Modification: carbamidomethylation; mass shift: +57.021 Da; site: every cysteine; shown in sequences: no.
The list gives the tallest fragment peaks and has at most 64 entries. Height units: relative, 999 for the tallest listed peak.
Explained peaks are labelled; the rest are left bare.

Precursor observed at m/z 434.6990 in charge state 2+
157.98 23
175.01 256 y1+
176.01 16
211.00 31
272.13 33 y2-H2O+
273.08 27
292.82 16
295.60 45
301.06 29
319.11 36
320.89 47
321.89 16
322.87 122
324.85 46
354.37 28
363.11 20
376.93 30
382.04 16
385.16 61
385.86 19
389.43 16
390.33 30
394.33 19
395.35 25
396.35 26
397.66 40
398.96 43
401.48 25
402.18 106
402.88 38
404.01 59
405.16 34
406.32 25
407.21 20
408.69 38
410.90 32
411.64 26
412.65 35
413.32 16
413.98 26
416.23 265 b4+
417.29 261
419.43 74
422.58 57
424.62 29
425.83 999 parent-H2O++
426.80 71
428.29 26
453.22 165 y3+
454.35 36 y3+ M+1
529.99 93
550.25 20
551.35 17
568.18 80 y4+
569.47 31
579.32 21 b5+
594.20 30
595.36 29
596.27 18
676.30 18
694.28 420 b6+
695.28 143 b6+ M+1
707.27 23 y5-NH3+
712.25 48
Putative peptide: GSRDYDR (99%)
Modifications: none | Formula: C34H53N13O14 | Theoretical neutral mass: 867.3835 Da | Error: -0.1 ppm | Share of listed intensity explained: 53% | Backbone bonds with an ion: 4 of 6 | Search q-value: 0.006 | Species: Mus musculus

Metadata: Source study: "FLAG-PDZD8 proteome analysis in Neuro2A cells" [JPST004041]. The sample analysed here came from Mus musculus. Experimental condition: strain: Neuro2A; material: cells; extract: anti-FLAG immunoprecipitate, SDS-PAGE. Enzyme used for proteolysis: trypsin. Run on LTQ Orbitrap. Fragments were measured at unit resolution, so match them within 0.5 m/z.